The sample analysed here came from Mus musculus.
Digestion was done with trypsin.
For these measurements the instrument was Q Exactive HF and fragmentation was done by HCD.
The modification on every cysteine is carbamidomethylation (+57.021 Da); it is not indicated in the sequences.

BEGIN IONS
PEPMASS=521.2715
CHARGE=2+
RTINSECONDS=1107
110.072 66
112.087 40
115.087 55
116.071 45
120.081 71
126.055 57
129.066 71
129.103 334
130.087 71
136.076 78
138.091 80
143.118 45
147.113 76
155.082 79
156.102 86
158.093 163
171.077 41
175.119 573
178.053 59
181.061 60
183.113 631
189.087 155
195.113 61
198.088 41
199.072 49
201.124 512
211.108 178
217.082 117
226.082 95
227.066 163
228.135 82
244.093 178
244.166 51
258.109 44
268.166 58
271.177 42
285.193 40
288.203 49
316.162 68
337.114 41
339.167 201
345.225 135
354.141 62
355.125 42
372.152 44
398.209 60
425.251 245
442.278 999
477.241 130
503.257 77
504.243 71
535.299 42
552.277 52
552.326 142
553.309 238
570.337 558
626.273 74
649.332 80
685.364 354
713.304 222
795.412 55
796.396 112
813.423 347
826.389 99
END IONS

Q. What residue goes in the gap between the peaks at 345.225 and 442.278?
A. The residue matching the gap of 97.053 is proline (P), residue mass 97.053.

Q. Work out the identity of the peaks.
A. [(175.119, "y1+"), (288.203, "y2+"), (345.225, "y3+"), (442.278, "y4+"), (570.337, "y5+"), (685.364, "y6+"), (813.423, "y7+"), (158.093, "y1-NH3+"), (271.177, "y2-NH3+"), (425.251, "y4-NH3+"), (553.309, "y5-NH3+"), (795.412, "y7-H2O+"), (796.396, "y7-NH3+"), (398.209, "y7-H2O++"), (211.108, "b2-H2O+"), (339.167, "b3-H2O+"), (201.124, "a2+"), (155.082, "internal-PG"), (228.135, "internal-VQ"), (244.093, "internal-QD"), (268.166, "internal-PGL"), (372.152, "internal-QDQ"), (112.087, "Imm-R-NH3")]

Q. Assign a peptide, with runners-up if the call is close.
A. EVQDQPGLR - near certain, 99%

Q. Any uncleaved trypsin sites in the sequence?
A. It has none.

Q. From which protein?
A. GDH/6PGL endoplasmic bifunctional protein (H6pd, Q8CFX1), residues 427 to 435.

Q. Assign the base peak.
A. m/z 442.278 corresponds to y4+, i.e. the last 4 residues (PGLR), charge 1+.

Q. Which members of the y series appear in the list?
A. y1, y2, y3, y4, y5, y6 and y7.